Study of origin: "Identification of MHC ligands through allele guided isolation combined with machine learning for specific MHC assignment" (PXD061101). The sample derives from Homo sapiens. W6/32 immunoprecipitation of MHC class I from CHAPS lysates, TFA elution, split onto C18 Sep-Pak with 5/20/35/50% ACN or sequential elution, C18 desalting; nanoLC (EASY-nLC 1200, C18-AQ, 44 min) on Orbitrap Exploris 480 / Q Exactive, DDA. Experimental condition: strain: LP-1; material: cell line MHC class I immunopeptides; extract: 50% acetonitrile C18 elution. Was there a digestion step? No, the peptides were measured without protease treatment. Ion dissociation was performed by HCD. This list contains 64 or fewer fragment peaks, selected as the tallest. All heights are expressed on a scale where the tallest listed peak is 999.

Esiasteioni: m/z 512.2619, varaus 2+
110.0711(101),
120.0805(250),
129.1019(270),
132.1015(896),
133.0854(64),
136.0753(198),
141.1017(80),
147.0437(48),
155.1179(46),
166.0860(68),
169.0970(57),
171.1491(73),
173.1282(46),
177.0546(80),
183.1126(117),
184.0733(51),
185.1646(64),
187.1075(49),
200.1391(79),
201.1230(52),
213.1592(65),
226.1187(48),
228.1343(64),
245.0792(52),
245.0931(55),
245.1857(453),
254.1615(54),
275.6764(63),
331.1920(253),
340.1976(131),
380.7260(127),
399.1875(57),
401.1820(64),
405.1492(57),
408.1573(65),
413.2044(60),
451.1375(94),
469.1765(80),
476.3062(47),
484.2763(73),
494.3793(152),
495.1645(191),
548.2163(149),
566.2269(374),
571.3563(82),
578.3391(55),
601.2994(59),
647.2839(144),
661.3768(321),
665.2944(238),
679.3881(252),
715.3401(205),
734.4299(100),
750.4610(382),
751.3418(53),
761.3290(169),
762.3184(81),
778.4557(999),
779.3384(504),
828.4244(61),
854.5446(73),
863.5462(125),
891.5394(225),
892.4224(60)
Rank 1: M[Oxidation]PYGTVNLL
Posterior probability: 0.99
Modifications: oxidation on M1
Elemental formula: C46H74N10O14S
Monoisotopic mass: 1022.5107 Da
Bonds covered: 6 of 8
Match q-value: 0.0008
Protein: ER degradation-enhancing alpha-mannosidase-like protein 2 (EDEM2, Q9BV94)
Protein's organism: Homo sapiens
Residues whose order the peaks leave open: M1-P2, G4-T5
Peak assignments: y1 (132.10) | y2 (245.19) | b2 (245.09) | b3 (408.16) | b5 (566.23) | b6 (665.29) | b7 (779.34) | b8 (892.42) | b4-CH4SO (401.18) | b5-H2O (548.22) | b6-CH4SO (601.30) | b6-H2O (647.28) | b7-CH4SO (715.34) | b7-H2O (761.33) | b7-NH3 (762.32) | b8-CH4SO (828.42) | a7 (751.34) | immonium Y (136.08)